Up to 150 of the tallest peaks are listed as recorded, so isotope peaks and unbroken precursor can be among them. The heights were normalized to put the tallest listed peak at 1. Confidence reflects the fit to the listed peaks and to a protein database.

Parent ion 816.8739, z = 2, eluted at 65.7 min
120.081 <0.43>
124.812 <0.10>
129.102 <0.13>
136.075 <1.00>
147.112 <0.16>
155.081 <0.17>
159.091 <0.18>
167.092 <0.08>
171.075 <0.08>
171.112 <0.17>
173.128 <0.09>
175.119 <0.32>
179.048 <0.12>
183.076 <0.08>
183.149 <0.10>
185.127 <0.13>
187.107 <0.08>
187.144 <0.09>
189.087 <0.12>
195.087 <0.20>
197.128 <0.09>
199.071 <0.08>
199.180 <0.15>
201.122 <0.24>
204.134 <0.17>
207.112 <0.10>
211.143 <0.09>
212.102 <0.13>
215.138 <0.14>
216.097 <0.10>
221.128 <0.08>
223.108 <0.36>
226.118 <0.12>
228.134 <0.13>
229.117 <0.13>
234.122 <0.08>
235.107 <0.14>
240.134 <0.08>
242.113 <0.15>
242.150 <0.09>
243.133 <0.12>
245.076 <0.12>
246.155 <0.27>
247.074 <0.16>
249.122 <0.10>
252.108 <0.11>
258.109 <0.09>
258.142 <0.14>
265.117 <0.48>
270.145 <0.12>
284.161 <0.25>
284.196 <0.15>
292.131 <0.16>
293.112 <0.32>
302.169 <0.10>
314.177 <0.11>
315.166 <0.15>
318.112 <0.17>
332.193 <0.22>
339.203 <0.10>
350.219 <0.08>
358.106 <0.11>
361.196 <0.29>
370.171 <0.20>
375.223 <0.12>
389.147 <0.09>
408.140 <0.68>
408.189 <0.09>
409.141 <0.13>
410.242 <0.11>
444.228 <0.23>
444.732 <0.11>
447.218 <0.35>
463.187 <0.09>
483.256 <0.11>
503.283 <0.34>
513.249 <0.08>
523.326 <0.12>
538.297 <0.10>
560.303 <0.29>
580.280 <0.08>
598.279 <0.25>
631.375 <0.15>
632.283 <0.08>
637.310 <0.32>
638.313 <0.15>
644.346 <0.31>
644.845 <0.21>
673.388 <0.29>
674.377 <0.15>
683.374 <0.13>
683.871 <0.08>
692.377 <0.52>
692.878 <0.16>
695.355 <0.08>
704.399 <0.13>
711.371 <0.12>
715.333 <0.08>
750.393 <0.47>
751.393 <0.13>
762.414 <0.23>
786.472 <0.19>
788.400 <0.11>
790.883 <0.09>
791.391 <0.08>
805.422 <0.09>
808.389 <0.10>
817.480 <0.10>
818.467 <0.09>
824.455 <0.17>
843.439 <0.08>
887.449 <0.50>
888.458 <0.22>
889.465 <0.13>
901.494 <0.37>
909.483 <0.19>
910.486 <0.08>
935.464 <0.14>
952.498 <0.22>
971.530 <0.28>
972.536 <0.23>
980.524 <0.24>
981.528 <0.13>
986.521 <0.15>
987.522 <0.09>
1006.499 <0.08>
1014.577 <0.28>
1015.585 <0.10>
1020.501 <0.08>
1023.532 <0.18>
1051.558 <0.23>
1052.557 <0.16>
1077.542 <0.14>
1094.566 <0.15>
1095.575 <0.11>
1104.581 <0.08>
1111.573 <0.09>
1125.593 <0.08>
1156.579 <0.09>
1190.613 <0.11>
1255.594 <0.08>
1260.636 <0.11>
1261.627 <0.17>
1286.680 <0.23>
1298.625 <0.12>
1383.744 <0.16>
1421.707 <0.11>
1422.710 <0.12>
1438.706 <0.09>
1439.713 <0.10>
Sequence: YEDMAAFMK[Carbamyl]GAVEK
Confidence in the match: leaning, 80%
Assigned peaks: 120.081 F immonium; 129.102 y1-H2O+; 136.075 Y immonium; 147.112 y1+; 228.134 internal-GAV; 258.142 y2-H2O+; 265.117 a2+; 293.112 b2+; 318.112 internal-DMA; 375.223 y3+; 389.147 internal-DMAA; 408.140 b3+; 409.141 b3+ 13C; 503.283 y5+; 674.377 y6+; 788.400 y7-NH3+; 805.422 y7+; 935.464 y8-NH3+; 952.498 y8+; 1006.499 y9-NH3+; 1023.532 y9+; 1077.542 y10-NH3+; 1094.566 y10+; 1095.575 y10+ 13C

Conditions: The sample is from Homo sapiens. Conditions of this sample: material: saliva. enzyme=trypsin. The peptide ions were fragmented by HCD; the mass spectrometer was Q Exactive.